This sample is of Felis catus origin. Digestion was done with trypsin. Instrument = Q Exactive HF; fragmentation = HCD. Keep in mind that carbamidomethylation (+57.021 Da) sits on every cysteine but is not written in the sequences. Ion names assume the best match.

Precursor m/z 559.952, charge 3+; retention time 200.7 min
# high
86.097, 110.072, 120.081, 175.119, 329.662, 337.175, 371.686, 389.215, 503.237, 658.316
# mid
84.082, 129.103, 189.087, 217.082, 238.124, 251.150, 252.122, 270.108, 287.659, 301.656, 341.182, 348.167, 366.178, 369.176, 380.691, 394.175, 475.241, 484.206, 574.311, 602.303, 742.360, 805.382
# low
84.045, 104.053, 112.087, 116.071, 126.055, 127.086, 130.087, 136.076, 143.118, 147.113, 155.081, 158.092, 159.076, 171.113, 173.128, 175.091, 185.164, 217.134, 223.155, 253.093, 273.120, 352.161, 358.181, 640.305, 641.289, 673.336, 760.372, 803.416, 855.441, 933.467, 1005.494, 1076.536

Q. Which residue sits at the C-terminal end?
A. R, that is, arginine.

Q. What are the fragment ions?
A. imm(L/I) 86.10, imm(H) 110.07, imm(R-NH3) 112.09, imm(F) 120.08, int(PG-CO) 127.09, int(VA-CO) 143.12, int(PG) 155.08, y1-NH3 158.09, int(AS) 159.08, int(VA) 171.11, y1 175.12, a2 223.16, b2 251.15, b4²⁺ 252.12, int(DH) 253.09, int(PGD) 270.11, y2-NH3 273.12, b5²⁺ 301.66, y6²⁺ 329.66, b6²⁺ 337.18, b3-H2O 348.17, int(DHV) 352.16, b3 366.18, int(PGDV) 369.18, b7-H2O²⁺ 371.69, b7²⁺ 380.69, y3 389.22, a4 475.24, int(PGDVD) 484.21, b4 503.24, a5 574.31, b5 602.30, y6-H2O 640.31, y6-NH3 641.29, y6 658.32, b6 673.34, b7-H2O 742.36, b7 760.37, y7 805.38, b8-H2O 855.44, y9 1005.49, y10 1076.54

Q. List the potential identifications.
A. HLDHVASLFPGDVDR (0.99)

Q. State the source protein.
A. Alpha-1,4 glucan phosphorylase (PYGL, A0ABI7VWS2), residues 441 to 455.

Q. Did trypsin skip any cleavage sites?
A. None.

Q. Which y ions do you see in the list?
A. y1, y3, y6, y7, y9 and y10.